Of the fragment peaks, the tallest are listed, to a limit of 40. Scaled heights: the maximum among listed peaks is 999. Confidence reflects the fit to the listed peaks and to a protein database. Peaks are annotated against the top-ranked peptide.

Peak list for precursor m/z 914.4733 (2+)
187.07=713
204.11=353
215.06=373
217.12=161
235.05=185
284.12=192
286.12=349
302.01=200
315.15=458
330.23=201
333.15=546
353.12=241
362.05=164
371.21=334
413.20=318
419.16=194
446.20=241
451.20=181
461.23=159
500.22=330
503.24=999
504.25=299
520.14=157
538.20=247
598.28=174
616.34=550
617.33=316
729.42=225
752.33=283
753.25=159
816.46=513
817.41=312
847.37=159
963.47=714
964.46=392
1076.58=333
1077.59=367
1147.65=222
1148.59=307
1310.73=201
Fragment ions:
204.11 y2 +GK
333.15 y3 +E
446.20 y4 +I
503.24 y5 +G
616.34 y6 +I
729.42 y7 +L
816.46 y8 +S
963.47 y9 +F
1076.58 y10 +I
1147.65 y11 +A
1310.73 y12 +Y
215.06 b2 +DV
302.01 b3 +S
752.33 b7
315.15 y3-H2O
598.28 y6-H2O
284.12 b3-H2O
371.21 b4-H2O
500.22 b5-H2O
847.37 b8-H2O
187.07 a2
504.25 y5 M+1
753.25 b7 M+1
817.41 y8 M+1
964.46 y9 M+1
Best match: DVSSEYAIFSLIGIEGK [99%]
Monoisotopic mass: 1826.9302 Da | Mass error: +1.0 ppm | Explained intensity: 72% | Cleavages seen: 13 of 16 | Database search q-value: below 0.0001 | Taxon: Trichodesmium erythraeum | Measured neutral mass: 1826.932 Da | Order not fixed by the main ion series: D1-V2, S4-E5, G16-K17

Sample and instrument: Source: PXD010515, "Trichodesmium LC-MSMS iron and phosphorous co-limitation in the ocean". Sample organism: Trichodesmium erythraeum IMS101. Sample details: strain: IMS101. Protein digestion was performed with trypsin. Instrument of acquisition: Orbitrap Fusion. Fragment tolerance: 0.5 m/z.